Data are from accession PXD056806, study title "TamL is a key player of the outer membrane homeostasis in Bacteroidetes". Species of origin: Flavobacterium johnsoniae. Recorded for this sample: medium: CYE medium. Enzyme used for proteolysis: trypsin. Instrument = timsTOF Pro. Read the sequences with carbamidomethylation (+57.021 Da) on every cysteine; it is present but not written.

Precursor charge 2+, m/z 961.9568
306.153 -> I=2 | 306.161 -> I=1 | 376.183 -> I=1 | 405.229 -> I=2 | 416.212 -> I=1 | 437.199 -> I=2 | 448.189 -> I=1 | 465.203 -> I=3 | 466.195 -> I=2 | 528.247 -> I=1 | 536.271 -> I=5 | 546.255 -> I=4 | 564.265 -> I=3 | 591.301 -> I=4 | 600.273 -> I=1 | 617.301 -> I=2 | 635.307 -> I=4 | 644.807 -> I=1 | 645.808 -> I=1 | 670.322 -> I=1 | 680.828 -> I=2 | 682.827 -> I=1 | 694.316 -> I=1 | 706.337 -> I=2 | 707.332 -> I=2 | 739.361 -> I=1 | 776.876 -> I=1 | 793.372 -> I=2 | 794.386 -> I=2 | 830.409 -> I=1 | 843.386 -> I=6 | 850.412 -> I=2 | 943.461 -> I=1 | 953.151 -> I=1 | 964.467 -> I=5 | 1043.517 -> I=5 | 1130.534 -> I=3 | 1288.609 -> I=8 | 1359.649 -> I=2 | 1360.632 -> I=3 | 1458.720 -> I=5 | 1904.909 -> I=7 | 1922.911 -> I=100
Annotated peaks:
  306.161 y2
  405.229 y3
  465.203 b4
  536.271 a5
  546.255 b5-H2O
  564.265 b5
  591.301 y4
  617.301 b6-H2O
  635.307 b6
  644.807 y11^2
  706.337 y5
  793.372 b8
  794.386 y14^2
  843.386 y6
  1043.517 y8
  1130.534 y9
  1288.609 y11
  1359.649 y12
  1458.720 y13
  1922.911 parent
Assignment: STFEVAGTSTVHDWVMR
Estimated confidence: very strong
Chemical formula: C84H127N23O27S; Calculated mass: 1921.8992 Da; Precursor mass error: -0.1 ppm; Bonds covered: 11 of 16; Protein's organism: Flavobacterium johnsoniae; Order not shown by the fragments: S1-F3, G7-T8, T10-V11, M16-R17